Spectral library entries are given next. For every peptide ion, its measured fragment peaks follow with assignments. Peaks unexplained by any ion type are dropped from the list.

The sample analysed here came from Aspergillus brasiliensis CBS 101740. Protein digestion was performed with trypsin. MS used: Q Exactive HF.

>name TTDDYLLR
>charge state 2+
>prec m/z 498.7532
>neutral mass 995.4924
| mz | Rel. Int. | assignment |
| ---: | ---: | ---: |
| 74.061 | 560 | a(1) |
| 86.097 | 222 | Imm-L/I |
| 136.075 | 179 | Imm-Y |
| 175.105 | 724 | a(2) |
| 175.120 | 244 | y(1) |
| 185.092 | 207 | b(2)-H2O |
| 189.087 | 65 | internal TD-CO |
| 203.102 | 413 | b(2) |
| 217.081 | 76 | internal TD |
| 271.175 | 98 | y(2)-NH3 |
| 288.203 | 173 | y(2) |
| 300.119 | 74 | b(3)-H2O |
| 394.124 | 140 | internal DDY |
| 401.287 | 230 | y(3) |
| 507.207 | 75 | internal DDYL |
| 564.349 | 600 | y(4) |
| 679.376 | 562 | y(5) |
| 794.403 | 999 | y(6) |
| 895.448 | 153 | y(7) |
END
Probability: 99%

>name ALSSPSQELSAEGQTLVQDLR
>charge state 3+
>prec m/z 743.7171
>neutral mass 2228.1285
| mz | Rel. Int. | assignment |
| ---: | ---: | ---: |
| 157.133 | 471 | a(2) |
| 175.119 | 222 | y(1) |
| 185.128 | 334 | b(2) |
| 186.087 | 132 | internal GQ |
| 187.144 | 103 | internal TL-CO |
| 201.086 | 118 | internal AE |
| 215.139 | 70 | internal TL |
| 254.150 | 132 | b(3)-H2O |
| 258.108 | 73 | internal QE |
| 272.161 | 89 | b(3) |
| 288.202 | 899 | y(2) |
| 295.140 | 80 | internal PSQ-H2O |
| 313.150 | 140 | internal PSQ |
| 341.182 | 152 | b(4)-H2O |
| 403.230 | 168 | y(3) |
| 442.191 | 245 | internal PSQE |
| 514.260 | 65 | y(4)-NH3 |
| 531.288 | 594 | y(4) |
| 555.276 | 135 | internal PSQEL |
| 630.356 | 999 | y(5) |
| 642.305 | 104 | internal PSQELS |
| 782.364 | 87 | b(8)-H2O |
| 800.372 | 119 | b(8) |
| 844.488 | 689 | y(7) |
| 913.456 | 77 | b(9) |
| 972.548 | 149 | y(8) |
| 982.477 | 92 | b(10)-H2O |
| 1011.548 | 111 | y(9)-H2O |
| 1012.544 | 115 | y(9)-NH3 |
| 1029.569 | 431 | y(9) |
| 1140.589 | 83 | y(10)-H2O |
| 1158.607 | 141 | y(10) |
| 1229.637 | 81 | y(11) |
| 1298.664 | 63 | y(12)-H2O |
| 1299.655 | 65 | y(12)-NH3 |
| 1316.678 | 163 | y(12) |
END
Probability: 99%

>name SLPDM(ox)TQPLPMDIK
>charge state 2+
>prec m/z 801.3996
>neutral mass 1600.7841
| mz | Rel. Int. | assignment |
| ---: | ---: | ---: |
| 129.102 | 150 | y(1)-H2O |
| 130.087 | 80 | y(1)-NH3 |
| 147.112 | 203 | y(1) |
| 173.128 | 393 | a(2) |
| 185.091 | 81 | internal PD-CO |
| 201.123 | 131 | b(2) |
| 213.087 | 219 | internal PD |
| 260.196 | 386 | y(2) |
| 344.126 | 293 | internal PMD |
| 360.122 | 345 | internal PDM(ox) |
| 375.225 | 86 | y(3) |
| 457.209 | 85 | internal LPMD |
| 589.229 | 353 | internal PDM(ox)TQ |
| 603.316 | 961 | y(5) |
| 669.339 | 205 | y(12)-CH4SO^2 |
| 692.339 | 101 | y(12)-H2O^2 |
| 701.339 | 400 | y(12)^2 |
| 716.400 | 122 | y(6) |
| 813.454 | 999 | y(7) |
| 924.477 | 194 | y(8)-NH3 |
| 941.516 | 68 | y(8) |
| 1042.562 | 128 | y(9) |
| 1125.591 | 66 | y(10)-CH4SO |
| 1240.624 | 76 | y(11)-CH4SO |
| 1337.677 | 103 | y(12)-CH4SO |
| 1401.674 | 116 | y(12) |
END
Probability: 99%

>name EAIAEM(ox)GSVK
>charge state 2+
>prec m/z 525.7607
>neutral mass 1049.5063
| mz | Rel. Int. | assignment |
| ---: | ---: | ---: |
| 84.081 | 66 | Imm-K-NH3 |
| 86.097 | 999 | Imm-L/I |
| 102.055 | 56 | a(1) |
| 129.102 | 118 | y(1)-H2O |
| 130.086 | 71 | y(1)-NH3 |
| 147.112 | 135 | y(1) |
| 157.133 | 102 | internal AI-CO |
| 173.092 | 307 | a(2) |
| 183.076 | 153 | b(2)-H2O |
| 185.127 | 62 | internal AI |
| 201.087 | 404 | b(2) |
| 246.179 | 56 | y(2) |
| 296.159 | 204 | b(3)-H2O |
| 369.177 | 39 | y(7)^2 |
| 390.232 | 97 | y(4) |
| 473.270 | 68 | y(5)-CH4SO |
| 537.271 | 147 | y(5) |
| 602.310 | 113 | y(6)-CH4SO |
| 666.309 | 236 | y(6) |
| 673.349 | 343 | y(7)-CH4SO |
| 737.347 | 520 | y(7) |
| 786.430 | 85 | y(8)-CH4SO |
| 850.426 | 82 | y(8) |
END
Probability: 99%